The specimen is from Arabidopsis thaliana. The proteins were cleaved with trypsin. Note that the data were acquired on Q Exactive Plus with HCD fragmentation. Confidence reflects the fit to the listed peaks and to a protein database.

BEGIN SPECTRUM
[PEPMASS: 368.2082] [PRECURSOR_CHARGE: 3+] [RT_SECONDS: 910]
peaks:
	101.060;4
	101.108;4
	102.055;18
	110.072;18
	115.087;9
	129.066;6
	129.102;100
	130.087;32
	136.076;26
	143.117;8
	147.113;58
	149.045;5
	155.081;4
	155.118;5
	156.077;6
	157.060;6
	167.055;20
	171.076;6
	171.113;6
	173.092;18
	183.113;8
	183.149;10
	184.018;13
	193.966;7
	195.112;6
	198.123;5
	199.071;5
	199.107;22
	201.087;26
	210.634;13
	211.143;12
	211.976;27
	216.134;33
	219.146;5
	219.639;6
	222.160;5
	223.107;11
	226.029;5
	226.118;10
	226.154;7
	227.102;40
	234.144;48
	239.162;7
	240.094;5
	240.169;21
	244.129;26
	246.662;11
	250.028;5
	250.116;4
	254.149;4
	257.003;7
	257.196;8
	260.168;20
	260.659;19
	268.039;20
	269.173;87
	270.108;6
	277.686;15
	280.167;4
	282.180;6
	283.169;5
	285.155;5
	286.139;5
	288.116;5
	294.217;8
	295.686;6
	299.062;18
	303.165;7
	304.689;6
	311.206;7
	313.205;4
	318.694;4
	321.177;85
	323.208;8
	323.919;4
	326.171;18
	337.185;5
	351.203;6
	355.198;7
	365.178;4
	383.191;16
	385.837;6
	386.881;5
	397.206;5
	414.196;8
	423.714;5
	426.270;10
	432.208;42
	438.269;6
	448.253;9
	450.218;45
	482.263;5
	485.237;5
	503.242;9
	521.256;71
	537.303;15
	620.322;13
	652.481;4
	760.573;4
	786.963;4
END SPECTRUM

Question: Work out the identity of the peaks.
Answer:
147.11: y1 +K
234.14: y2 +S
321.18: y3 +S
450.22: y4 +E
521.26: y5 +A
620.32: y6 +V
423.71: y8^2 +PE
257.20: b2 +KK
129.10: b2^2
130.09: y1-NH3
216.13: y2-H2O
303.17: y3-H2O
432.21: y4-H2O
503.24: y5-H2O
240.17: b2-NH3
283.17: b5-NH3^2
101.11: a1
143.12: internal-VA-CO
171.11: internal-VA
173.09: internal-AE-CO
199.11: internal-PE-CO
201.09: internal-AE
226.15: internal-KP
227.10: internal-PE
270.11: internal-AES-H2O
288.12: internal-AES
326.17: internal-PEV
337.19: internal-KPE-H2O
355.20: internal-KPE
397.21: internal-PEVA
102.06: immonium E

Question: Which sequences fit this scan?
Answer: {"KKPEVAESSK": "99%"}

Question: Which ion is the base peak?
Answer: The signal at m/z 129.102 is annotated b2^2: the first 2 residues (KK), charge 2+.

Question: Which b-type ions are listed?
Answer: b2.